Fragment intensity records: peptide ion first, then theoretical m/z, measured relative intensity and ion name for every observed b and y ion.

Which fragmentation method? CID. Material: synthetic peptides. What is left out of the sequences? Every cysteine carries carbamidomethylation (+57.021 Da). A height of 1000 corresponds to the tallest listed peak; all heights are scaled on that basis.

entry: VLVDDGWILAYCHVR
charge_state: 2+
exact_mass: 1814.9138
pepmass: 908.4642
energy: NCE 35
peak_mz: [274.1874,312.2282,411.2463,427.2551,459.7343,516.2764,542.2820,571.2769,599.3035,609.3160,637.8268,695.3403,734.3403,752.8537,771.8741,785.3828,802.3879,805.3774,821.4083,858.9299,898.4669,918.4614,1011.5510,1031.5455,1082.5880,1217.6248,1245.6514,1274.6462,1389.6732,1405.6820,1504.7002,1542.7410,1603.7686,1641.8093]
int: [40,20,100,40,20,40,170,520,50,50,220,250,860,240,50,210,420,950,20,50,120,1000,100,790,140,170,60,440,110,20,130,40,20,80]
ann: ["y2+","b3+","y3+","b4+","y7++","y8++","b5+","y4+","b6+","y9++","y10++","y11++","y5+","y12++","b13++","b7+","y13++","y6+","b14++","y14++","b8+","y7+","b9+","y8+","b10+","y9+","b11+","y10+","y11+","b12+","y12+","b13+","y13+","b14+"]

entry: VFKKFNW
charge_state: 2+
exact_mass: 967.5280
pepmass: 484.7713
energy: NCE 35
peak_mz: [205.0972,247.1441,319.1401,361.7029,375.2391,382.7263,435.2371,466.2085,503.3340,594.3035,650.4025,722.3984,764.4454,869.4669]
int: [171,195,49,110,37,49,708,159,49,244,73,1000,183,207]
ann: ["y1+","b2+","y2+","y5++","b3+","b6++","y6++","y3+","b4+","y4+","b5+","y5+","b6+","y6+"]

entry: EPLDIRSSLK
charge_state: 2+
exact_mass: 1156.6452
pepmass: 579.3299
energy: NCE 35
peak_mz: [260.1969,347.2289,352.2267,409.7402,434.2609,455.2137,466.2822,506.2771,514.8086,568.2977,590.3621,703.4461,724.3988,818.4730,931.5571,1011.5469]
int: [10,20,140,20,30,30,70,20,1000,10,50,290,10,60,30,80]
ann: ["y2+","y3+","y6++","y7++","y4+","b4+","y8++","b9++","y9++","b5+","y5+","y6+","b6+","y7+","y8+","b9+"]

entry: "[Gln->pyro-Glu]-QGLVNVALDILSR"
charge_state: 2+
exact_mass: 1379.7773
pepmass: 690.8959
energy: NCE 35
peak_mz: [262.1510,282.1448,358.7187,375.2350,381.2133,443.7715,488.3191,495.2562,500.7929,550.3271,594.3246,603.3461,606.8691,635.3799,665.3617,716.4301,778.4457,787.4672,886.5356,893.4727,1000.5786,1006.5568,1119.6409,1206.6729]
int: [230,10,10,210,100,30,150,180,40,70,860,540,50,90,420,330,220,1000,270,100,210,230,280,110]
ann: ["y2+","b3+","y6++","y3+","b4+","y8++","y4+","b5+","y9++","y10++","b6+","y5+","y11++","y12++","b7+","y6+","b8+","y7+","y8+","b9+","y9+","b10+","b11+","b12+"]

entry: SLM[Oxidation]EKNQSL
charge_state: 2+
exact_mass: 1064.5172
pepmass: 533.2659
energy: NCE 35
peak_mz: [201.1234,219.1339,347.1925,348.1588,359.6901,424.2025,433.2078,461.2354,467.7186,477.2014,489.7499,589.3304,605.2963,718.3730,719.3392,847.3978,865.4084,934.4299]
int: [90,160,20,40,20,220,1000,50,420,220,70,110,50,280,110,320,300,50]
ann: ["b2+","y2+","y3+","b3+","y6++","b7++","y7++","y4+","b8++","b4+","y8++","y5+","b5+","y6+","b6+","b7+","y7+","b8+"]

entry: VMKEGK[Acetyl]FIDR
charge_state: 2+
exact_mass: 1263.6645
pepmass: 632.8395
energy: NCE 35
peak_mz: [231.1162,290.1459,359.2112,389.2163,403.2299,488.2537,517.7851,545.2752,550.2984,583.3054,715.3807,720.4039,777.4254,862.4492,906.4680,975.5332,1034.5629,1090.5602,1165.6034]
int: [20,40,30,10,40,190,1000,30,130,370,70,60,450,40,580,50,240,160,10]
ann: ["b2+","y2+","b3+","y6++","y3+","b4+","y8++","b5+","y4+","y9++","b6+","y5+","y6+","b7+","y7+","b8+","y8+","b9+","y9+"]

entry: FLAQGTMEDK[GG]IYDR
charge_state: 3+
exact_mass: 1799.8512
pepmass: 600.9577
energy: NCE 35
peak_mz: [175.1190,227.1082,261.1598,290.1459,332.1969,404.7192,453.2092,460.2554,462.2327,517.2769,526.7540,566.2933,592.2742,618.3246,642.7981,671.3088,674.8319,735.3381,749.3651,756.3636,770.8566,808.4312,813.8771,827.3987,878.4077,923.4581,993.4346,1052.5007]
int: [10,20,180,30,40,50,180,80,40,60,50,140,100,50,30,280,30,70,30,20,1000,50,40,130,10,30,10,20]
ann: ["y1+","y3++","b2+","y2+","b3+","y5++","y3+","b4+","y6++","b5+","y7++","y4+","y8++","b6+","y9++","y10++","b11++","y11++","b7+","b12++","y12++","y5+","b13++","y13++","b8+","y6+","b9+","y7+"]

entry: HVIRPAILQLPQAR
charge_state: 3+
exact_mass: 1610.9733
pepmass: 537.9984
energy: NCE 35
peak_mz: [175.1190,236.1373,237.1346,253.6635,337.7085,356.7086,374.2146,394.2505,450.7925,471.2674,505.3113,506.3198,514.8218,553.8376,571.3638,584.3515,631.8882,674.4097,683.9195,688.4302,712.4100,719.4380,737.9645,787.4937,825.4941,900.5778,1028.6364,1106.6681,1141.7205]
int: [10,30,120,10,30,30,20,60,150,390,10,30,250,10,90,130,50,20,20,1000,120,70,460,70,30,50,40,20,20]
ann: ["y1+","y4++","b2+","b4++","b6++","y6++","y3+","b7++","b8++","y4+","y9++","b4+","b9++","y10++","b10++","y5+","y11++","b6+","b12++","y12++","y6+","b13++","y13++","b7+","y7+","b8+","b9+","y10+","b10+"]

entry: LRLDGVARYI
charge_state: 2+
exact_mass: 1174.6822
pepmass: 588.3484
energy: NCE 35
peak_mz: [270.1924,295.1652,397.2138,441.2694,451.2664,498.3035,522.3035,531.8063,555.3250,621.3719,654.3933,678.3933,725.4304,793.4203,906.5043]
int: [33,22,54,163,11,380,185,1000,33,11,43,435,33,54,98]
ann: ["b2+","y2+","y7++","b8++","y3+","b4+","y4+","y9++","b5+","y5+","b6+","y6+","b7+","y7+","y8+"]